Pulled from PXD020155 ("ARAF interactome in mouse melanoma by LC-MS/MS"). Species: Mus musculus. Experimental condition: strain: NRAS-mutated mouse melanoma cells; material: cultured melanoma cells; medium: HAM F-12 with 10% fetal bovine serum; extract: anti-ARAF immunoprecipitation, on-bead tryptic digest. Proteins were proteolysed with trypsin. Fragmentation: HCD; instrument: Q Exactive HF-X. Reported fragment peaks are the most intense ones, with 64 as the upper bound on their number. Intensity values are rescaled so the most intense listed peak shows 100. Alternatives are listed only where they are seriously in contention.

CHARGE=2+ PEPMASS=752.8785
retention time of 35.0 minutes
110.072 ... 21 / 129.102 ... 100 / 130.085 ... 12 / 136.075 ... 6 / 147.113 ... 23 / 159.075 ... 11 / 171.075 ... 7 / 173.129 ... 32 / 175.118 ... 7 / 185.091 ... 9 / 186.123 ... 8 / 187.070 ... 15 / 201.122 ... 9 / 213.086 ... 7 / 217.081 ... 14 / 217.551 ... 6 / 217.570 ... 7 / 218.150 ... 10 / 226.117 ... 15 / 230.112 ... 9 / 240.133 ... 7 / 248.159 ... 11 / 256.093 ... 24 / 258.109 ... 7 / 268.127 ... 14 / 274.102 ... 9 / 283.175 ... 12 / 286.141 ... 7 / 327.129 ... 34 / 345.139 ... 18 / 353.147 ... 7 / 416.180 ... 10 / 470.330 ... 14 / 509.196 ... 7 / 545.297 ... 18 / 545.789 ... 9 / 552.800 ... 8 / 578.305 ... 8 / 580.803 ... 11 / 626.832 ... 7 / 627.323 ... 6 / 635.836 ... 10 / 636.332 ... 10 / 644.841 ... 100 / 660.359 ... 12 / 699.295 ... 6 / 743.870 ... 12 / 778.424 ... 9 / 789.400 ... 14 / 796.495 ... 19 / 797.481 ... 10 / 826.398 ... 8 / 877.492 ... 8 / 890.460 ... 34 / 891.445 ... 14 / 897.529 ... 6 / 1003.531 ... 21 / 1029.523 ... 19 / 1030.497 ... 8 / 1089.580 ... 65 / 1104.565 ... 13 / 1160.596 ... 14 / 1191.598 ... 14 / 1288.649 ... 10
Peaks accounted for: y1 (147.113), y2 (248.159), y5 (578.305), y7 (778.424), y8 (877.492), y10 (1089.580), y10++ (545.297), y11 (1160.596), y11++ (580.803), b2 (187.070), b3 (274.102), b4 (345.139), b5 (416.180), y1-H2O (129.102), y1-NH3 (130.085), b3-H2O (256.093), b4-H2O (327.129), a2 (159.075), precursor-H2O++ (743.870), int ASA (230.112), int AAP (240.133)
Match: DASAAPDVSLSKDTK, secure, 99%
Mods: none | Monoisotopic mass: 1503.7417 Da | Cleavages seen: 9 of 14 | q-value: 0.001 | Protein: Polycomb group protein ASXL1 (Asxl1, P59598) | Taxon: Mus musculus | Residues whose order the peaks leave open: D1-A2, P6-D7, S9-L10, S11-D13